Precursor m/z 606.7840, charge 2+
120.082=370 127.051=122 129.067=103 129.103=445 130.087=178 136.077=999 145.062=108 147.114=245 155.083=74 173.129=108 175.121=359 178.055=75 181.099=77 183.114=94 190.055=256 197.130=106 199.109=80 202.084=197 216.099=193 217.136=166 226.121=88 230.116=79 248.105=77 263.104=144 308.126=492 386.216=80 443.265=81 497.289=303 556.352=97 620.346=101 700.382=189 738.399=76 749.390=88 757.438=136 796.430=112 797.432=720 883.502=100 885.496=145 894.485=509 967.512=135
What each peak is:
175.121	y1 +R
386.216	y4 +GPG
700.382	y8
797.432	y9 +P
894.485	y10 +P
190.055	b1 +[Acetyl]-M[Oxidation]
202.084	int. GGS
Plausible peptides:
1) [Acetyl]-M[Oxidation]EPPGGSLGPGR, probability 0.90
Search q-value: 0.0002 | Observed mass: 1211.553 Da | Order taken from the database: G5-L8, G9-G11

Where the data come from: Taxonomy: Homo sapiens. Proximity-labelling proteomics to find proteins interacting with the Kv1.3 potassium channel in Jurkat T cells. TurboID was fused to the N or C terminus of Kv1.3, or to a C-terminal fusion lacking the PDZ-binding motif, and stably expressed. Biotinylated proteins (streptavidin pull-down) and whole-cell proteomes were compared with untransduced control cells (n=3 per group). Recorded for this sample: strain: Jurkat clone E6-1; material: cells; medium: RPMI-1640 with 10% FBS. Digestion of the proteins employed trypsin. Data were collected on Q Exactive. Where isotope peaks gave a fragment's charge, it was converted to its singly charged m/z.